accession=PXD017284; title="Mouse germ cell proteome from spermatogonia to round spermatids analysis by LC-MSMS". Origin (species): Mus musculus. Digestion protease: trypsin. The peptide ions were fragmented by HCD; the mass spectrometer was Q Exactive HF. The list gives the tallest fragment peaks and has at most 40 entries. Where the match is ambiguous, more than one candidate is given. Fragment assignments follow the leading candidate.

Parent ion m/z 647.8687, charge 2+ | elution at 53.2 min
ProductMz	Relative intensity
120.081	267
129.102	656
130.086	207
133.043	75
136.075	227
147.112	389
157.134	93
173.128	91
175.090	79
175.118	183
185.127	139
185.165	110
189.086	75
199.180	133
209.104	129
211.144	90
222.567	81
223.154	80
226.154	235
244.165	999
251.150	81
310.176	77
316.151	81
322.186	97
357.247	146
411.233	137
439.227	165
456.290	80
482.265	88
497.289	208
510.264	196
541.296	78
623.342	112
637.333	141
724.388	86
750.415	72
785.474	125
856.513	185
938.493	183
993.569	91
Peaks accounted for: [(147.112, "y1 +K"), (244.165, "y2 +P"), (357.247, "y3 +L"), (785.474, "y7"), (856.513, "y8 +A"), (993.569, "y9 +H"), (497.289, "y9 2+"), (189.086, "b2 +TS"), (439.227, "b4 +LH"), (510.264, "b5 +A"), (623.342, "b6 +L"), (724.388, "b7 +T"), (938.493, "b9 +VD"), (129.102, "y1-H2O"), (130.086, "y1-NH3"), (226.154, "y2-H2O"), (411.233, "a4"), (157.134, "internal AL-CO"), (185.127, "internal AL"), (209.104, "internal HA"), (211.144, "internal LP"), (223.154, "internal LH-CO"), (251.150, "internal LH"), (316.151, "internal TVD"), (322.186, "internal LHA")]
Best candidate: TSLHALTVDLPK
ID confidence: confident
Molecular formula: C58H99N15O18; Monoisotopic mass: 1293.7293 Da; Error: -4.9 ppm; Matched intensity: 74%; Bonds covered: 9 of 11; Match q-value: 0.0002; Protein match: FERM, ARHGEF and pleckstrin domain-containing protein 2 (Farp2, Q91VS8); Protein positions: 374-385; Species: Mus musculus; Neutral mass: 1293.723 Da; Stretches of unproven order: T1-S2, V8-D9